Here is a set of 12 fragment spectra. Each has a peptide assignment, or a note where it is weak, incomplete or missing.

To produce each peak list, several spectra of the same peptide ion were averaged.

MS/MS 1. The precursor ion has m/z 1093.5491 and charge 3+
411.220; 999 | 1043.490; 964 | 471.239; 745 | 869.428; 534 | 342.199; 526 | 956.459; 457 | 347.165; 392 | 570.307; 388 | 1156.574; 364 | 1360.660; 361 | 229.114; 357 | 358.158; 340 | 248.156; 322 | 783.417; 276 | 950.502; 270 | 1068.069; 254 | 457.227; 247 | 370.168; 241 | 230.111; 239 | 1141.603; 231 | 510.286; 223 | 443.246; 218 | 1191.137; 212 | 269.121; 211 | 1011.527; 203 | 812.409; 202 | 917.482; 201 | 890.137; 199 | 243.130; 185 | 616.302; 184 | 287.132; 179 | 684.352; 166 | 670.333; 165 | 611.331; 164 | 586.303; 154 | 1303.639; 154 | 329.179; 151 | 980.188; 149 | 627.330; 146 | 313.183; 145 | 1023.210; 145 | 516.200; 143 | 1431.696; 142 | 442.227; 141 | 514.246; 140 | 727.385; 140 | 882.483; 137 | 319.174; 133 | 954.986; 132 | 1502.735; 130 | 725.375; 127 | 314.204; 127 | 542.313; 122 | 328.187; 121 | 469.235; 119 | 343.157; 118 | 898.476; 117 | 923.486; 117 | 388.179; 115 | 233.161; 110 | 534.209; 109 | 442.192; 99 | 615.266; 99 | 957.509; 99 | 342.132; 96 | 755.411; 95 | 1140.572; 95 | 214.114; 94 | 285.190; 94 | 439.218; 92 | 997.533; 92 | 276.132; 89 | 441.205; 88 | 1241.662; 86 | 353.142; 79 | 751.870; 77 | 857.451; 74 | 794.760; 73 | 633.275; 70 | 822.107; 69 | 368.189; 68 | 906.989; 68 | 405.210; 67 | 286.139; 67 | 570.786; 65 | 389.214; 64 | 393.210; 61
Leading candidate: HTHPAGSELLFVTQ(+0.98)GTVAAGFISSGSNTVYTK, probability 90%
Calculated mass: 3277.6255 Da
Intensity explained: 34%
Annotated peaks: {"y3": 411.22, "y8": 869.43, "y9": 956.46, "int AAGF": 347.17, "y11": 1156.57, "y13": 1360.66, "b3-H2O": 358.16, "y2": 248.16, "y4": 510.29, "int SELL": 443.25, "y7": 812.41, "y5": 611.33, "y12": 1303.64, "int GTVA": 329.18, "y14": 1431.70, "y15": 1502.74, "y6": 725.38, "int PAGSE": 442.19, "int AGF": 276.13, "y15++": 751.87, "int GFIS": 405.21, "int AGFI": 389.21, "y3-H2O": 393.21}

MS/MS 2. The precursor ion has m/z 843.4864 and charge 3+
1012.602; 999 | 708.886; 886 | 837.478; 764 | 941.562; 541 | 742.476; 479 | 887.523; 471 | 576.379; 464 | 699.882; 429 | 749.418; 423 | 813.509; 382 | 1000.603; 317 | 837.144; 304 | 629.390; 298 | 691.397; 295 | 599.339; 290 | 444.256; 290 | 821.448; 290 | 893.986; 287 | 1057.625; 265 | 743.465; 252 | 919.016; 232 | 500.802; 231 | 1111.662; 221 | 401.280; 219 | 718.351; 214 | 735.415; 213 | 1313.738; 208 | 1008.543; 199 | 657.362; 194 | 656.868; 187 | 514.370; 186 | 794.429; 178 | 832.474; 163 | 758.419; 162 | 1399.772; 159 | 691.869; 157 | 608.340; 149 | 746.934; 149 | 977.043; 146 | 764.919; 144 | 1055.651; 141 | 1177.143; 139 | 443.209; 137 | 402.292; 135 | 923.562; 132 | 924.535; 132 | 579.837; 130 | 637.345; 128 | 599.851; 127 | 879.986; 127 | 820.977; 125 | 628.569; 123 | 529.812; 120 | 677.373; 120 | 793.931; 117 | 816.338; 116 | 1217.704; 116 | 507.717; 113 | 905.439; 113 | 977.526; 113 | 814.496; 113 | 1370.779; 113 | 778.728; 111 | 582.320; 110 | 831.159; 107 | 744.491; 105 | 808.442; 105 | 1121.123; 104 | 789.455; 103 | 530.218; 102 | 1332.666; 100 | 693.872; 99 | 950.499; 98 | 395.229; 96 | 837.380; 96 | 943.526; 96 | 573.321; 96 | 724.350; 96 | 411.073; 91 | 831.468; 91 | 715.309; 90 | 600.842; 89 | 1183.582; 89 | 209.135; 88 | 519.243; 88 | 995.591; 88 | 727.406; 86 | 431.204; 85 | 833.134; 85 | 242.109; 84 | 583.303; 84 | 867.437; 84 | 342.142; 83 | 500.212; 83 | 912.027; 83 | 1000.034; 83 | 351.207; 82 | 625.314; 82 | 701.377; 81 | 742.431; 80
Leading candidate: HVLLLDPVLGTGN(+0.98)SVAQAIDLLIR, probability 99%
Calculated mass: 2527.4374 Da
Intensity explained: 53%
Annotated peaks: {"y9": 1012.60, "precursor-H2O+++": 837.48, "y8": 941.56, "y6": 742.48, "b8": 887.52, "b5": 576.38, "y7": 813.51, "b9": 1000.60, "y5": 629.39, "b6": 691.40, "b12-H2O++": 599.34, "b8++": 444.26, "y16++": 821.45, "b18++": 893.99, "b10": 1057.63, "b9++": 500.80, "y10": 1111.66, "y3": 401.28, "y12": 1313.74, "y12++": 657.36, "b13-H2O++": 656.87, "y4": 514.37, "b16++": 794.43, "b14-H2O": 1399.77, "b12++": 608.34, "y19++": 977.04, "y15++": 764.92, "y8-H2O": 923.56, "y8-NH3": 924.54, "b11++": 579.84, "y11++": 599.85, "y13-NH3++": 677.37, "y13": 1370.78, "b22++": 1121.12, "b19++": 950.50, "a2": 209.14, "y9-NH3": 995.59, "y14-H2O++": 727.41}

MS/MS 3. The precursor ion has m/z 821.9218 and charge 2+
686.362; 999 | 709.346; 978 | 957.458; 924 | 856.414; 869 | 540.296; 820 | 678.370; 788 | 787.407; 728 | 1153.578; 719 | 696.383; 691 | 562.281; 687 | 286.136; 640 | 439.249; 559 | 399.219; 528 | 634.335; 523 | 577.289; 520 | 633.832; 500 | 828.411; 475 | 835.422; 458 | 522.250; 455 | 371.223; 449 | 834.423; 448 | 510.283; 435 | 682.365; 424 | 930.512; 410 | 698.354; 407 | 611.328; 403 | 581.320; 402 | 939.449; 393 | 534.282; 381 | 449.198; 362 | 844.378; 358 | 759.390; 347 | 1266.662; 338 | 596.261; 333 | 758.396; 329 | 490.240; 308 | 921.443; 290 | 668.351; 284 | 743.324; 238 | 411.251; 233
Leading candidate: LGDIYFFTPVLEAAS, probability 99%
Calculated mass: 1641.8290 Da
Intensity explained: 57%
Annotated peaks: {"y7": 686.36, "b6": 709.35, "b8": 957.46, "b7": 856.41, "y8": 787.41, "b10": 1153.58, "b5": 562.28, "b3": 286.14, "int PVLE": 439.25, "b4": 399.22, "a7": 828.41, "a4": 371.22, "int PVLEA": 510.28, "int PVLEAA": 581.32, "b8-H2O": 939.45, "a5": 534.28, "int GDIY": 449.20, "b11": 1266.66, "y5": 490.24, "y7-H2O": 668.35, "int TPVL": 411.25}

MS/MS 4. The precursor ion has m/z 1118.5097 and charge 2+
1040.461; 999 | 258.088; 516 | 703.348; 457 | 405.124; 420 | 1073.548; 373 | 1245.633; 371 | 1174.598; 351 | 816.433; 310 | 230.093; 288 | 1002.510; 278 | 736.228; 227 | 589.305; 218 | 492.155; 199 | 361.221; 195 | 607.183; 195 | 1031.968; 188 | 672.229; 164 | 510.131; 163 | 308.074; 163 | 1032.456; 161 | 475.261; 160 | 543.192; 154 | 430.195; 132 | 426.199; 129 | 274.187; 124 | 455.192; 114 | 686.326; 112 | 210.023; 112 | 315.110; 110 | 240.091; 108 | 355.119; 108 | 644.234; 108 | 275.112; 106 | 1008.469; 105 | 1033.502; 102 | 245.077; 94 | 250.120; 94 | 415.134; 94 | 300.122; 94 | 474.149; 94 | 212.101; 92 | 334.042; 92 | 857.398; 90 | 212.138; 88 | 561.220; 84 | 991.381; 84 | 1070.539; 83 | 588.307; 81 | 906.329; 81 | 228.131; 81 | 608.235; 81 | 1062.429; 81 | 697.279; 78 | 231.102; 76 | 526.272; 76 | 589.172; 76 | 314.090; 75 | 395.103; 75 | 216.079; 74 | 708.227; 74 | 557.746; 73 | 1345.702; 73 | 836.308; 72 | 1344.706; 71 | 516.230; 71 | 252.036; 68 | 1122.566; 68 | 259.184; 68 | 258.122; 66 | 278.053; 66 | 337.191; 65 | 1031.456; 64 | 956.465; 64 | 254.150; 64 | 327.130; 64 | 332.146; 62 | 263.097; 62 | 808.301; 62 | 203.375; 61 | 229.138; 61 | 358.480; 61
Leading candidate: GVPC(+57.02)M(+15.99)SDEVATAWLNNNSVR, probability 99%
Calculated mass: 2235.0049 Da
Intensity explained: 61%
Annotated peaks: {"y18++": 1040.46, "int PC(+57.02)": 258.09, "y6": 703.35, "int PC(+57.02)M(+15.99)": 405.12, "y9": 1073.55, "y11": 1245.63, "y10": 1174.60, "y7": 816.43, "int PC(+57.02)-CO": 230.09, "y8": 1002.51, "int PC(+57.02)M(+15.99)SDE": 736.23, "y5": 589.31, "int PC(+57.02)M(+15.99)S": 492.16, "y3": 361.22, "int PC(+57.02)M(+15.99)SD": 607.18, "int C(+57.02)M(+15.99)SD": 510.13, "int C(+57.02)M(+15.99)": 308.07, "y4": 475.26, "y2": 274.19, "y6-NH3": 686.33, "y18-CH4SO++": 1008.47, "int DE": 245.08, "b5": 561.22, "b9": 991.38, "int LN": 228.13, "b10": 1062.43, "int C(+57.02)M(+15.99)S": 395.10, "y12 isotope": 1345.70, "y12": 1344.71, "int AW": 258.12, "y18-H2O++": 1031.46, "b3": 254.15}

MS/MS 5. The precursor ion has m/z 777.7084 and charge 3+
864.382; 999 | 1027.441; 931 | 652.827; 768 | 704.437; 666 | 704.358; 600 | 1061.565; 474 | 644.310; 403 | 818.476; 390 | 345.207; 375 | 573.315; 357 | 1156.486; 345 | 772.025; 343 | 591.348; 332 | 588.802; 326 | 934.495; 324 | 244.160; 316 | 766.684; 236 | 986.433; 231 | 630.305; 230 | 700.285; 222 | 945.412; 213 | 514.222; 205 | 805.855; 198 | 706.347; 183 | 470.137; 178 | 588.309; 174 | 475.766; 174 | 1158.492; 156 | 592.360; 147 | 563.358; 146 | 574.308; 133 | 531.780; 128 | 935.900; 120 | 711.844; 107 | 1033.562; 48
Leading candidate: ILNHLINNQ(+0.98)NEYC(+57.02)MEVTPK, probability 45% / ILNHLINN(+0.98)QNEYC(+57.02)MEVTPK, probability 40% / ILNHLINNQN(+0.98)EYC(+57.02)MEVTPK, probability 10%
The doubt is over which residue is modified.
Annotated peaks under the best match: {"y7": 864.38, "y8": 1027.44, "b11++": 652.83, "b6": 704.44, "y6": 704.36, "b9": 1061.57, "b11-NH3++": 644.31, "b7": 818.48, "y3": 345.21, "y5": 573.32, "y9": 1156.49, "precursor-NH3+++": 772.03, "b5": 591.35, "y2": 244.16, "y11++": 700.29, "y8++": 514.22, "b13-NH3++": 805.86, "b10++": 588.31, "b5 isotope": 592.36, "a5": 563.36, "b15-NH3++": 935.90, "a9": 1033.56}

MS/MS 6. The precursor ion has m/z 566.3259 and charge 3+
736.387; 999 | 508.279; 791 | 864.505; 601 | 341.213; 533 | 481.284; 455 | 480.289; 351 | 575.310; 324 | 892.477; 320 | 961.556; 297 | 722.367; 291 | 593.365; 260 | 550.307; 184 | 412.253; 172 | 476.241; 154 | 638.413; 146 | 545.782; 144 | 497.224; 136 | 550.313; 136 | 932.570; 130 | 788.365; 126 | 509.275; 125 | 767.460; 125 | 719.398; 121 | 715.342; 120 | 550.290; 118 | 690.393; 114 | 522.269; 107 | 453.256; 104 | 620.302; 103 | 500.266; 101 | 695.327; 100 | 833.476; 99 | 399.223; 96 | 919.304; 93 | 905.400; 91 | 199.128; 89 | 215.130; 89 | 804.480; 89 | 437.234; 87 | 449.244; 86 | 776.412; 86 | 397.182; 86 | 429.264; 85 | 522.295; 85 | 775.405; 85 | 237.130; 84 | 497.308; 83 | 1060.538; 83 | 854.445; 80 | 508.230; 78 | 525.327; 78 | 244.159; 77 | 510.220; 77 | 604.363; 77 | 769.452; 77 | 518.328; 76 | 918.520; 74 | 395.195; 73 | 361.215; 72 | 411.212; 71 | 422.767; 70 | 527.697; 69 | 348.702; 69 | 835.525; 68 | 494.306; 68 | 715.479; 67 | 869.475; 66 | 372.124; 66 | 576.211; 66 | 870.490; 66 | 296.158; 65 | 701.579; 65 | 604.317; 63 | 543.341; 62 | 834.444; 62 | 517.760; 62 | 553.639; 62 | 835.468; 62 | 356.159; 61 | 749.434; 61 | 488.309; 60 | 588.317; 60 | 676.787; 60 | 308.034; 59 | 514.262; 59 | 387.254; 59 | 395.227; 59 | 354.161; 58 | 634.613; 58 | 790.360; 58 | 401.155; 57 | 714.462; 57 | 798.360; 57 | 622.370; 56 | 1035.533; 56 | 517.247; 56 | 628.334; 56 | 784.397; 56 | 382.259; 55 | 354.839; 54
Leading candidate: HVTGLLDPPELIAPPK, probability 99%
Calculated mass: 1695.9560 Da
Intensity explained: 42%
Annotated peaks: {"b7": 736.39, "b5": 508.28, "y8": 864.51, "y3": 341.21, "y9++": 481.28, "a5": 480.29, "y9": 961.56, "y4": 412.25, "y6": 638.41, "int PPELI": 550.31, "b5 isotope": 509.28, "y7": 767.46, "int GLLD": 399.22, "int PPEL": 437.23, "b2": 237.13, "y5": 525.33, "y2": 244.16, "b4": 395.20, "y7-H2O": 749.43, "y4-NH3": 395.23}

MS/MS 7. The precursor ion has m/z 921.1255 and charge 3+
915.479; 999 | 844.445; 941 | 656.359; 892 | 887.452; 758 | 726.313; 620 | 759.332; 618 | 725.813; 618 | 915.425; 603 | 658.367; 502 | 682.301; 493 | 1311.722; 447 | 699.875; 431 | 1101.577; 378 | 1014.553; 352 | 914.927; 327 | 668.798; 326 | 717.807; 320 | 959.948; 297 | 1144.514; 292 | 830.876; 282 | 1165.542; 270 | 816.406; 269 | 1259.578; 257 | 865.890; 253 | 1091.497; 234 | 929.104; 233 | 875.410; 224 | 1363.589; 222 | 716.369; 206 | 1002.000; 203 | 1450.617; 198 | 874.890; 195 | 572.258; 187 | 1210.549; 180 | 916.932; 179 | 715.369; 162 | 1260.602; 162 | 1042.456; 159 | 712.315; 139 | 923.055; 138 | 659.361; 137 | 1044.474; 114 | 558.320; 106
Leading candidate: KWNSENPWTGYSPISVAWTVDVPK, probability 90%
Calculated mass: 2760.3548 Da
Intensity explained: 68%
Annotated peaks: {"y8": 915.48, "y7": 844.45, "y12++": 656.36, "b12++ isotope": 726.31, "b6": 759.33, "b12++": 725.81, "precursor-NH3+++": 915.43, "y6": 658.37, "b11++": 682.30, "y12": 1311.72, "y13++": 699.88, "y10": 1101.58, "y9": 1014.55, "b16-H2O++": 914.93, "b14++": 830.88, "b22++": 1259.58, "b15-NH3++": 865.89, "b11": 1363.59, "y18++": 1002.00, "b12": 1450.62, "b9++": 572.26, "b8": 1042.46, "y6 isotope": 659.36}

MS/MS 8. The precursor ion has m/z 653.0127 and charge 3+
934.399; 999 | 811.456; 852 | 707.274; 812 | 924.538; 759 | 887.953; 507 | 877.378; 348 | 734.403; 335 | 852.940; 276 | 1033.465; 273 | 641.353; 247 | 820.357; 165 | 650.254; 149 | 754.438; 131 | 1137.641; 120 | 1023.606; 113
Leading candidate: KVNLADIGIVGGLGDGSDEK, probability 90%
Calculated mass: 1956.0164 Da
Intensity explained: 82%
Annotated peaks: {"y10": 934.40, "b8": 811.46, "y7": 707.27, "b9": 924.54, "y9": 877.38, "y11": 1033.47, "b6": 641.35, "y8": 820.36, "y6": 650.25, "b7": 754.44, "b12": 1137.64, "b10": 1023.61}

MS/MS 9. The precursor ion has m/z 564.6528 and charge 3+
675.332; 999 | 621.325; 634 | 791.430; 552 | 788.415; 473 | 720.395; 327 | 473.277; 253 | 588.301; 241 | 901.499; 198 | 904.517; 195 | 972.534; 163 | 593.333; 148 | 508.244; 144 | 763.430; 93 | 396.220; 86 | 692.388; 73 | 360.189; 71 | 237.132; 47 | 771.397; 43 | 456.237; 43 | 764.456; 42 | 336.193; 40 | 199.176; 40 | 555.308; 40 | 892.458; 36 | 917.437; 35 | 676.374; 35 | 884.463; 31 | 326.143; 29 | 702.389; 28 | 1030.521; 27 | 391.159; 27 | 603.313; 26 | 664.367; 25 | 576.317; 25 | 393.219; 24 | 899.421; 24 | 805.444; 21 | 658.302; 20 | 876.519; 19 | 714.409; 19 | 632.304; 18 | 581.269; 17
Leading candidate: HVVGDLVALISDLGQR, probability 99%
Calculated mass: 1690.9366 Da
Intensity explained: 87%
Annotated peaks: {"y6": 675.33, "b6": 621.33, "b8": 791.43, "y7": 788.42, "b7": 720.40, "y4": 473.28, "y5": 588.30, "y8": 901.50, "b9": 904.52, "y9": 972.53, "a6": 593.33, "b5": 508.24, "a8": 763.43, "b8++": 396.22, "b2": 237.13, "y8-NH3": 884.46, "b7-H2O": 702.39, "b6-H2O": 603.31, "b4": 393.22, "y6-NH3": 658.30, "a9": 876.52}

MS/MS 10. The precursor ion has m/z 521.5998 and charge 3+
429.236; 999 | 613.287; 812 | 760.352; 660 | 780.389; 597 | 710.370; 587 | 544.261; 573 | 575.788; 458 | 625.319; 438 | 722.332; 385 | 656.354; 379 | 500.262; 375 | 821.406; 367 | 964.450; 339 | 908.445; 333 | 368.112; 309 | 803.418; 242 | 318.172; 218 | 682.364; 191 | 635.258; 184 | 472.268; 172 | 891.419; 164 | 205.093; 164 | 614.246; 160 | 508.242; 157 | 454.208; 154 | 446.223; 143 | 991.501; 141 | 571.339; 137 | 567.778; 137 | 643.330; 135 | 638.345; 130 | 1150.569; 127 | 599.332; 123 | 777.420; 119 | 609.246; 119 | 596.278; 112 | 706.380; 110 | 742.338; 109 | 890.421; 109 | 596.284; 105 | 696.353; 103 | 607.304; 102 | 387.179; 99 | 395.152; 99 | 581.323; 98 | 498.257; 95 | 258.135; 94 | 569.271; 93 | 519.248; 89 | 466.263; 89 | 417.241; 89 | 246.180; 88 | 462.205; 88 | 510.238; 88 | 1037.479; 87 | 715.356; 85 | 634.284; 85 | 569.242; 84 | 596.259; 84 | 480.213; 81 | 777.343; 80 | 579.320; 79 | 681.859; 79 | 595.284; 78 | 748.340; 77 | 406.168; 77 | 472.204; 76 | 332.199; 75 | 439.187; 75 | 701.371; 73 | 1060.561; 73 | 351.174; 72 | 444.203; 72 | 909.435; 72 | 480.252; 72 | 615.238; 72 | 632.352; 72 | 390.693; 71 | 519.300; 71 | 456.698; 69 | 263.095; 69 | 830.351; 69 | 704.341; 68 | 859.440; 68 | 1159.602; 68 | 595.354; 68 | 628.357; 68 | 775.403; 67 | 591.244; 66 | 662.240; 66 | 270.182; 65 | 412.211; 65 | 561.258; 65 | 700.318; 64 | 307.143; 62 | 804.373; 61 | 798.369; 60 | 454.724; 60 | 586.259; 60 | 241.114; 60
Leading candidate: KEELVGFFN(+0.98)DHVK, probability 99%
Calculated mass: 1561.7777 Da
Intensity explained: 33%
Annotated peaks: {"y5": 613.29, "y6": 760.35, "b6": 656.35, "b4": 500.26, "y8": 964.45, "int N(+0.98)DH": 368.11, "b7": 803.42, "a4": 472.27, "y7++": 454.21, "a5": 571.34, "b6-H2O": 638.35, "b5": 599.33, "y6-H2O": 742.34, "y7-NH3": 890.42, "b3": 387.18, "b5-H2O": 581.32, "y4": 498.26, "b2": 258.14, "int LVGF": 417.24, "y2": 246.18, "y5-NH3": 596.26, "y5-H2O": 595.28, "y4-H2O": 480.25, "a6": 628.36, "int LVG": 270.18, "b12-NH3++": 700.32, "y5++": 307.14, "b2-NH3": 241.11}

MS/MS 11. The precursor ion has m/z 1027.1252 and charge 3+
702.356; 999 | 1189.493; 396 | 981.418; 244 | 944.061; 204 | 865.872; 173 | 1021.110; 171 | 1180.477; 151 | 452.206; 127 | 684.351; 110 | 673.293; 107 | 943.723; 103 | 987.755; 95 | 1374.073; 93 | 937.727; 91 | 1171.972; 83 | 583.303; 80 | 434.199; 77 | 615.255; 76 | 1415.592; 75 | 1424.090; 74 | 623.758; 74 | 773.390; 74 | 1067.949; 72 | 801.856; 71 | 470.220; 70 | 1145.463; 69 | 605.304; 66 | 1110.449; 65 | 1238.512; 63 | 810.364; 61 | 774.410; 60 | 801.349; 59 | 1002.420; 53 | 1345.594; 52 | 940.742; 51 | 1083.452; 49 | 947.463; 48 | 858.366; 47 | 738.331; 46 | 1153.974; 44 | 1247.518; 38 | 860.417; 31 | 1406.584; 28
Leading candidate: LAHTDASNDGTYVQQEGSEESSAPPSSTLT, probability 90%
Calculated mass: 3078.3538 Da
Intensity explained: 68%
Annotated peaks: {"y7": 702.36, "b23++": 1189.49, "b16++": 865.87, "precursor-H2O+++": 1021.11, "b23-H2O++": 1180.48, "y7-H2O": 684.35, "b13++": 673.29, "int PPSSTL": 583.30, "b12-NH3++": 615.26, "b28-NH3++": 1415.59, "b28++": 1424.09, "b12++": 623.76, "y8": 773.39, "b15++ isotope": 801.86, "int PPSST": 470.22, "b22-NH3++": 1145.46, "y6": 605.30, "b21++": 1110.45, "b8": 810.36, "b15++": 801.35, "b19++": 1002.42, "b13": 1345.59, "b11": 1083.45, "y10": 947.46, "b22++": 1153.97, "y9": 860.42}

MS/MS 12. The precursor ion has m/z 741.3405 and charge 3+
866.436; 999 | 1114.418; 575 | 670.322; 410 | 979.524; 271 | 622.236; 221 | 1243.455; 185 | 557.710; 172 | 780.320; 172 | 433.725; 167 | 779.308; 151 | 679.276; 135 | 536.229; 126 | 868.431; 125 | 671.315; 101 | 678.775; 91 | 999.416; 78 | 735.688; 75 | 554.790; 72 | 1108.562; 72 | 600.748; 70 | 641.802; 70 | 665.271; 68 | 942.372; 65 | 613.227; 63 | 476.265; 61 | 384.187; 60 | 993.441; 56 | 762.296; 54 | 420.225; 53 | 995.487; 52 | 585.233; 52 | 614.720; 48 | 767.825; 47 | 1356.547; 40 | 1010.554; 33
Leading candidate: IFSHNAPVLEN(+0.98)GYNEEEMK, probability 99%
Calculated mass: 2220.9997 Da
Intensity explained: 81%
Annotated peaks: {"b8": 866.44, "y9": 1114.42, "b6": 670.32, "b9": 979.52, "y10++": 622.24, "y10": 1243.46, "y9++": 557.71, "b8++": 433.73, "y6": 779.31, "y11++ isotope": 679.28, "y4": 536.23, "b6 isotope": 671.32, "y11++": 678.78, "b10++": 554.79, "b10": 1108.56, "y5": 665.27, "y7": 942.37, "y10-H2O++": 613.23, "b7++": 384.19, "y6-NH3": 762.30, "y13-H2O++": 767.83, "y11": 1356.55}

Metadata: The sample was prepared from Zea mays. Fragmentation type: CID.